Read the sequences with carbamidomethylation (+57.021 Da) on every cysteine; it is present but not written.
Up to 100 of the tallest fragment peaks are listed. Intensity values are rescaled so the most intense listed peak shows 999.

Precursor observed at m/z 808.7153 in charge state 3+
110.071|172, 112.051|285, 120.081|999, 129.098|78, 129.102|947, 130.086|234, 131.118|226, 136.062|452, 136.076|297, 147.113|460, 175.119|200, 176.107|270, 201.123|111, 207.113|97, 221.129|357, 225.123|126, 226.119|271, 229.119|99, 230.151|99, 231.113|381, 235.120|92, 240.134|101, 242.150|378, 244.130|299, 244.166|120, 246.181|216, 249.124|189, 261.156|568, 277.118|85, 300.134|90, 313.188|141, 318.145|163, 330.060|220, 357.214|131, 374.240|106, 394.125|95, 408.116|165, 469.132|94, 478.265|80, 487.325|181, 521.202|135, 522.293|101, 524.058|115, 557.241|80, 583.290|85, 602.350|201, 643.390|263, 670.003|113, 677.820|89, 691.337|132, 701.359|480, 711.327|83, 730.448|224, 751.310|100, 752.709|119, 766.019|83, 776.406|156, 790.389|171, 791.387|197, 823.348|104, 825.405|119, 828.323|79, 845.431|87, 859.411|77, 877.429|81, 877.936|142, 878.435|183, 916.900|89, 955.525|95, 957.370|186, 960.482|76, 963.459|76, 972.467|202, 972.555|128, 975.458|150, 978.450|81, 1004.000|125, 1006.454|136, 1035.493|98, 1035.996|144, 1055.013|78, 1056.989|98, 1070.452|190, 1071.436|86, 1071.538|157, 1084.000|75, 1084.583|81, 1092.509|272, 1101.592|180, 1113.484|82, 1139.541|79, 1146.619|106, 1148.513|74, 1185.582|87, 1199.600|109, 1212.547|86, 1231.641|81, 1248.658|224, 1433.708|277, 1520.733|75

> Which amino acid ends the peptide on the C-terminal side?
Lysine, symbol K.

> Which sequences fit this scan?
(+42.01)-FTSFM(+15.99)M(+15.99)DEIFENQKDLINK
Assignment confidence: 0.90

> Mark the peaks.
Imm-F 120.08
y1-H2O 129.10
y1-NH3 130.09
y1 147.11
y2-NH3 244.13
y4 2+ 244.17
y2 261.16
y3-NH3 357.21
y3 374.24
y8-NH3 2+ 478.27
y4 487.33
y5 602.35
y6 730.45
y8-NH3 955.53
y8 972.56
y9 1101.59
precursor 2+ 1212.55
y10-NH3 1231.64
y10 1248.66